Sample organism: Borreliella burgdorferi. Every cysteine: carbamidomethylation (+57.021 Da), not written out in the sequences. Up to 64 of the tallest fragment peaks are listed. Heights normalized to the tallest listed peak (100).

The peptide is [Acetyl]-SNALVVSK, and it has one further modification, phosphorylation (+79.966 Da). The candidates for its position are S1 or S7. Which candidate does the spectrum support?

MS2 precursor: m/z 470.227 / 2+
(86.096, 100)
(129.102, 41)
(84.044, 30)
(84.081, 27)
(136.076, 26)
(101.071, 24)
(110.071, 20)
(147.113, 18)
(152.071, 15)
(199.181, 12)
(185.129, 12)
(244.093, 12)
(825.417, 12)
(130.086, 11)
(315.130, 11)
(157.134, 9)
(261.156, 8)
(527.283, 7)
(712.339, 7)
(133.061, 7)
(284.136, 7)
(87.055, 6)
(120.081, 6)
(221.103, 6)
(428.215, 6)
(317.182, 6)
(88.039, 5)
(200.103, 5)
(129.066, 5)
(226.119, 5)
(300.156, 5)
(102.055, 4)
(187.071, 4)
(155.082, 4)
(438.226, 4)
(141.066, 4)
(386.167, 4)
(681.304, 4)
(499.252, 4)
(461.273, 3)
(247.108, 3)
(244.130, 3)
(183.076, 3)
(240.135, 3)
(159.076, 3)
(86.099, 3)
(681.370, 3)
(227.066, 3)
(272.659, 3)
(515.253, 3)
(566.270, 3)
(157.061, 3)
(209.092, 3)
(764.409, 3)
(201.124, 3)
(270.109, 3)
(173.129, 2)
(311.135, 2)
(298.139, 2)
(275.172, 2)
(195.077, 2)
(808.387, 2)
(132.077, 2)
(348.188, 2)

Ion evidence (b2 at 244.093, b3 at 315.130 and b5 at 527.283) fits S7, not S1. It is on S7, making the peptide [Acetyl]-SNALVVS[Phospho]K.

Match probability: 0.90
Fragment ions: [(84.081, "immonium K-NH3"), (86.096, "immonium L/I"), (87.055, "immonium N"), (102.055, "a1"), (129.102, "y1-H2O"), (130.086, "y1-NH3"), (147.113, "y1"), (227.066, "b2-NH3"), (244.093, "b2"), (315.130, "b3"), (428.215, "b4"), (527.283, "b5")]